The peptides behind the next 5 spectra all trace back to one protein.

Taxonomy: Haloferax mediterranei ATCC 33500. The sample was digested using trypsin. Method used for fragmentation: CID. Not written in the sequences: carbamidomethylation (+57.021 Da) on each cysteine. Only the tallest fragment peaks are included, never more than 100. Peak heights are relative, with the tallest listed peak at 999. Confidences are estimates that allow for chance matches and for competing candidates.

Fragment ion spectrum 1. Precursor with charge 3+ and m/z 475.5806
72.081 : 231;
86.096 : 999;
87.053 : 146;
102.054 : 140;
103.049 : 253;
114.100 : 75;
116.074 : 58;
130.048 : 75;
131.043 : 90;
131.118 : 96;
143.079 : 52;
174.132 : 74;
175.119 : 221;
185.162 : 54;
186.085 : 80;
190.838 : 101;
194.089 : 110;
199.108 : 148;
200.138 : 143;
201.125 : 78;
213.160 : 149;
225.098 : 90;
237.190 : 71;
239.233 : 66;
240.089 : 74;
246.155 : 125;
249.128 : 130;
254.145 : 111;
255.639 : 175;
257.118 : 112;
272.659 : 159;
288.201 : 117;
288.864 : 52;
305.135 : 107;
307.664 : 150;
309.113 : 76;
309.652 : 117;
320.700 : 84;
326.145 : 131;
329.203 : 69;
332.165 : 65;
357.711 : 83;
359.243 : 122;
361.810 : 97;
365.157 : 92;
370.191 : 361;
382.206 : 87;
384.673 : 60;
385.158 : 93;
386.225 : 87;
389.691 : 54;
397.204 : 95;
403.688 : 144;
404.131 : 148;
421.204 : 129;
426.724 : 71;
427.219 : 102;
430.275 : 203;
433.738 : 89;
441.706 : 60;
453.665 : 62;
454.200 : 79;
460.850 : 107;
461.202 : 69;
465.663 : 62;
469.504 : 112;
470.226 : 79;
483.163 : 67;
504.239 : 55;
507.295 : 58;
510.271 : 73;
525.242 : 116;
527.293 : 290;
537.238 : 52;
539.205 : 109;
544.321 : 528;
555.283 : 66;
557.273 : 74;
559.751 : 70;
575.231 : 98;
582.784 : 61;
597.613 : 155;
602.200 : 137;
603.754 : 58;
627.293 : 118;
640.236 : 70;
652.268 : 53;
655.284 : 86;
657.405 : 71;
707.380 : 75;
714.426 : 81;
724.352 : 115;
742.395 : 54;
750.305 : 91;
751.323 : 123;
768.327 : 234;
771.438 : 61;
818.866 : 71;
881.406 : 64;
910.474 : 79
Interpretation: SHTGAAEGGINAALR
Probability correct: 99%
Alternatives: none found
Annotation:
175.119,y1 +R
288.201,y2 +L
359.243,y3 +A
430.275,y4 +A
544.321,y5 +N
272.659,y5++
657.405,y6 +I
329.203,y6++
714.426,y7 +G
357.711,y7++
771.438,y8 +G
386.225,y8++
225.098,b2 +SH
326.145,b3 +T
454.200,b5 +GA
525.242,b6 +A
768.327,b9 +EGG
384.673,b9++
881.406,b10 +I
527.293,y5-NH3
365.157,b4-H2O
750.305,b9-H2O
86.096,immonium L/I
102.054,immonium E

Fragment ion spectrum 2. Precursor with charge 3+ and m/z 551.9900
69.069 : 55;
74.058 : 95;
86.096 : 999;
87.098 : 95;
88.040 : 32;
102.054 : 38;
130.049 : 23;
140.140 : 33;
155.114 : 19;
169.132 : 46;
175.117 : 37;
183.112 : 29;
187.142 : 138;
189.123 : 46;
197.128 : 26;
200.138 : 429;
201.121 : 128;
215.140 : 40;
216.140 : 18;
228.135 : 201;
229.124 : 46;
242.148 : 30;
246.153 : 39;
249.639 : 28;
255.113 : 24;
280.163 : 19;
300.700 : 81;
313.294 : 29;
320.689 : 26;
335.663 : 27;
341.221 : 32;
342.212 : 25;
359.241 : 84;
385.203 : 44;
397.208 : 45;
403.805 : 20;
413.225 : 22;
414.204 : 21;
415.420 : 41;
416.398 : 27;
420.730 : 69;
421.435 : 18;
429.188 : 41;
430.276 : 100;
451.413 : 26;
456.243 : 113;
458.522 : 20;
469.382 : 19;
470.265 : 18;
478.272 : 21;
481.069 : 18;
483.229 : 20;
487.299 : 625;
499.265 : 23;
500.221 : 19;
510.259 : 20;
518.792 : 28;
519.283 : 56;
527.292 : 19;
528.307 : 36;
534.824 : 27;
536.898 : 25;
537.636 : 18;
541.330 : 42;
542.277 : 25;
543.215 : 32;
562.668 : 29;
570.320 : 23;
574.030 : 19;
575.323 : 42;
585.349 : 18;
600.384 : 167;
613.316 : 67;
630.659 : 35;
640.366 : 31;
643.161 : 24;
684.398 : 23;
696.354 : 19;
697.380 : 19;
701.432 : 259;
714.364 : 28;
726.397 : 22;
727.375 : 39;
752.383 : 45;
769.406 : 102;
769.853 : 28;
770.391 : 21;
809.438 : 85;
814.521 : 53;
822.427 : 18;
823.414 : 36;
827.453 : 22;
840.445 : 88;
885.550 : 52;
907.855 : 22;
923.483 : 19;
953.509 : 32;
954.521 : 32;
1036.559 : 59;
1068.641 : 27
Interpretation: NILDIAEAITLGALAR
Probability correct: 99%
Alternatives: none found
Annotation:
175.117,y1 +R
246.153,y2 +A
359.241,y3 +L
430.276,y4 +A
487.299,y5 +G
600.384,y6 +L
300.700,y6++
701.432,y7 +T
814.521,y8 +I
885.550,y9 +A
228.135,b2 +NI
341.221,b3 +L
456.243,b4 +D
640.366,b6 +IA
769.406,b7 +E
840.445,b8 +A
342.212,y3-NH3
470.265,y5-NH3
684.398,y7-NH3
752.383,b7-NH3
822.427,b8-H2O
823.414,b8-NH3
1036.559,b10-H2O
200.138,a2
187.142,int. IT-CO
197.128,int. IT-H2O
215.140,int. IT
242.148,int. LGA
86.096,immonium L/I
88.040,immonium D
102.054,immonium E
87.098,immonium L/I iso1

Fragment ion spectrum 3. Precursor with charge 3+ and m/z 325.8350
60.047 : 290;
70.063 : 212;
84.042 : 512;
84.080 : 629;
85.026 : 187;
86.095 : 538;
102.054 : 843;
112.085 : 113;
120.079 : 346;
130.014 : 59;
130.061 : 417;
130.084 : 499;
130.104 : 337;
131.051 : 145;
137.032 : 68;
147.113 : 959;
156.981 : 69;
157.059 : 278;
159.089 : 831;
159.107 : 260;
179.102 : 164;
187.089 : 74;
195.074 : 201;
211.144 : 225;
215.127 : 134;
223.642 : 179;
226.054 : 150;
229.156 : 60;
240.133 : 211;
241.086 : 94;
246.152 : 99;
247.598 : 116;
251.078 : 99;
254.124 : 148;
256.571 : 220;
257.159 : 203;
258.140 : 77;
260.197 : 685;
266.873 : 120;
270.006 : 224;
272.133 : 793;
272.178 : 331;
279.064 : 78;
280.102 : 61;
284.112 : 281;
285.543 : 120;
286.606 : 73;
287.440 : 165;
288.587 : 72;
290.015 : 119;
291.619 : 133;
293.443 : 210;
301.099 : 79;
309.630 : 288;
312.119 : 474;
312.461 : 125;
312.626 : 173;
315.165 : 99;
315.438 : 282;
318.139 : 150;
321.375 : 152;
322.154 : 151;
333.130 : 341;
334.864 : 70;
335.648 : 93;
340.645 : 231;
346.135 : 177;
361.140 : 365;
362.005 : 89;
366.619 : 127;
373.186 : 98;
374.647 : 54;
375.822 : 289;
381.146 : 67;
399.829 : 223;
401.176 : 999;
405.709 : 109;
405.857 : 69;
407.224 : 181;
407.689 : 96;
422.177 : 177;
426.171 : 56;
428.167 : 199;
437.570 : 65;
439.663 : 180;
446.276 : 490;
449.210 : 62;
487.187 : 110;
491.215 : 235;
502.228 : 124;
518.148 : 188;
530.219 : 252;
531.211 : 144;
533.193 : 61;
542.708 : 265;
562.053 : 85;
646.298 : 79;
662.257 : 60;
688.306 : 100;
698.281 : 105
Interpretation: RDEEWLK
Probability correct: 90%
Alternatives: none found
Annotation:
147.113,y1 +K
260.197,y2 +L
446.276,y3 +W
223.642,y3++
272.133,b2 +RD
401.176,b3 +E
530.219,b4 +E
130.084,y1-NH3
215.127,y3-NH3++
254.124,b2-H2O
698.281,b5-H2O
373.186,a3
502.228,a4
84.080,immonium K-NH3
86.095,immonium L/I
102.054,immonium E
112.085,immonium R-NH3
159.089,immonium W

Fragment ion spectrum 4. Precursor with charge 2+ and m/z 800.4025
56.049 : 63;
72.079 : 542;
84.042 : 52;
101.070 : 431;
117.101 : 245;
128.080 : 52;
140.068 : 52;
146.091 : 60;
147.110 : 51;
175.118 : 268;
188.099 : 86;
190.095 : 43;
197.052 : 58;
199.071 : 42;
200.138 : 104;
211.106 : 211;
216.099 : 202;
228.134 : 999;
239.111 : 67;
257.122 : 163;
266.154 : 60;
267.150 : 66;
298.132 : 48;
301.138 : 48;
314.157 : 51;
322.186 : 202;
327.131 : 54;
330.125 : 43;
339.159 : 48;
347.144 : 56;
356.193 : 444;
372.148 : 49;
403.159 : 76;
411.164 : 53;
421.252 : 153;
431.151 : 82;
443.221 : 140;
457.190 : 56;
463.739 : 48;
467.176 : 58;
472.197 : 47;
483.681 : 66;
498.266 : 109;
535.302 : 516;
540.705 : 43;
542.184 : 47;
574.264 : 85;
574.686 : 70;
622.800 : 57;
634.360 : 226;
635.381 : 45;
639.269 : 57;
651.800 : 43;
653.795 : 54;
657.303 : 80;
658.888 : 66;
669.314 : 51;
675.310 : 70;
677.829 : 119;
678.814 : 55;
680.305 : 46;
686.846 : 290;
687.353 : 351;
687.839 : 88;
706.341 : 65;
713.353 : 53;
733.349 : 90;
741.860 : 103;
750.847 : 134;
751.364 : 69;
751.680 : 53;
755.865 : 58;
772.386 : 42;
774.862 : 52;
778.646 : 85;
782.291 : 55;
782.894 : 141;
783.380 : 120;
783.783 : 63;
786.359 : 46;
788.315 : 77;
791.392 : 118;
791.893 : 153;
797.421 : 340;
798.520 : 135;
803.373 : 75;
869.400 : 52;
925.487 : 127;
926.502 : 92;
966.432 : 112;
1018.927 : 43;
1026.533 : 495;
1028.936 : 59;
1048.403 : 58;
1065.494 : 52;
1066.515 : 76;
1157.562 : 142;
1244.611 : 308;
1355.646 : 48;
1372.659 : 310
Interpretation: VQQSMTQYVNVFR
Probability correct: 99%
Alternatives: none found
Annotation:
175.118,y1 +R
322.186,y2 +F
421.252,y3 +V
535.302,y4 +N
634.360,y5 +V
797.421,y6 +Y
925.487,y7 +Q
1026.533,y8 +T
1157.562,y9 +M
1244.611,y10 +S
622.800,y10++
1372.659,y11 +Q
686.846,y11++
228.134,b2 +VQ
356.193,b3 +Q
443.221,b4 +S
574.264,b5 +M
675.310,b6 +T
803.373,b7 +Q
966.432,b8 +Y
1065.494,b9 +V
1355.646,y11-NH3
677.829,y11-H2O++
741.860,y12-H2O++
211.106,b2-NH3
657.303,b6-H2O
786.359,b7-NH3
200.138,a2
791.392,prec-H2O++
791.893,prec-NH3++
216.099,int. QS
257.122,int. QQ
72.079,immonium V
101.070,immonium Q
687.353,y11++ iso1

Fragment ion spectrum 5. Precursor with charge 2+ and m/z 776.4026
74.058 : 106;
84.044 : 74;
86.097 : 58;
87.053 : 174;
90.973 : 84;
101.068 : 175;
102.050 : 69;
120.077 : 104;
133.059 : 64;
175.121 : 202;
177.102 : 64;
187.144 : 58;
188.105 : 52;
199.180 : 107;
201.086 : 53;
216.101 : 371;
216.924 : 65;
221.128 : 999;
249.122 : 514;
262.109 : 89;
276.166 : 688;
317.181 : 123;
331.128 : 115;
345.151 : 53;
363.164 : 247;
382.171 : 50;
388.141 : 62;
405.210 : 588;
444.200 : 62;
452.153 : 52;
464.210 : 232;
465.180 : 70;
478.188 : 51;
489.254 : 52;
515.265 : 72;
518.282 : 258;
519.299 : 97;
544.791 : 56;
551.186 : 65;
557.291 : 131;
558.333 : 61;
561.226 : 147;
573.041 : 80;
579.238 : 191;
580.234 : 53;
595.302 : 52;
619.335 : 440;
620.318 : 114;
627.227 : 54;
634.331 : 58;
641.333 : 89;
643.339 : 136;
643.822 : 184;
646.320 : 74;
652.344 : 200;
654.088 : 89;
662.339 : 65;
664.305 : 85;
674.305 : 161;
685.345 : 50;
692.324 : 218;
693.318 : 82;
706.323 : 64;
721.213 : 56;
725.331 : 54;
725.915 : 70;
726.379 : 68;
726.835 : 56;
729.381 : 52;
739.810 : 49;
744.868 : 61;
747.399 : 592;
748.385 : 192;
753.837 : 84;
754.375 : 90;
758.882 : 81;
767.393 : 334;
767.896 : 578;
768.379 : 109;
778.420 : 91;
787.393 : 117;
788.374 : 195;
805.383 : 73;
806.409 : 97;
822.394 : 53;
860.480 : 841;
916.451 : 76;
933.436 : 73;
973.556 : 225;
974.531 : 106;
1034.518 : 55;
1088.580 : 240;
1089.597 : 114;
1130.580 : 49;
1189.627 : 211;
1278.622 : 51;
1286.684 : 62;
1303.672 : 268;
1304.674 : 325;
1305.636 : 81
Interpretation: TFNTDLLQTLETR
Probability correct: 99%
Alternatives: none found
Annotation:
175.121,y1 +R
276.166,y2 +T
405.210,y3 +E
619.335,y5 +TL
747.399,y6 +Q
860.480,y7 +L
973.556,y8 +L
1088.580,y9 +D
544.791,y9++
1189.627,y10 +T
1303.672,y11 +N
652.344,y11++
249.122,b2 +TF
363.164,b3 +N
464.210,b4 +T
579.238,b5 +D
692.324,b6 +L
1034.518,b9 +LQT
729.381,y6-H2O
643.339,y11-H2O++
643.822,y11-NH3++
345.151,b3-H2O
561.226,b5-H2O
674.305,b6-H2O
787.393,b7-H2O
788.374,b7-NH3
916.451,b8-NH3
1130.580,b10-NH3
221.128,a2
767.393,prec-H2O++
767.896,prec-NH3++
478.188,int. FNTD
84.044,immonium E-H2O
86.097,immonium L/I
1304.674,y11 iso1

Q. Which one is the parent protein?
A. succinate dehydrogenase (sdhA, I3R8D5).

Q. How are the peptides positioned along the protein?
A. SHTGAAEGGINAALR (40-54), VQQSMTQYVNVFR (489-501), TFNTDLLQTLETR (531-543), NILDIAEAITLGALAR (544-559), RDEEWLK (575-581).

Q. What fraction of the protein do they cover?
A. 64 of 615 residues; coverage 10%.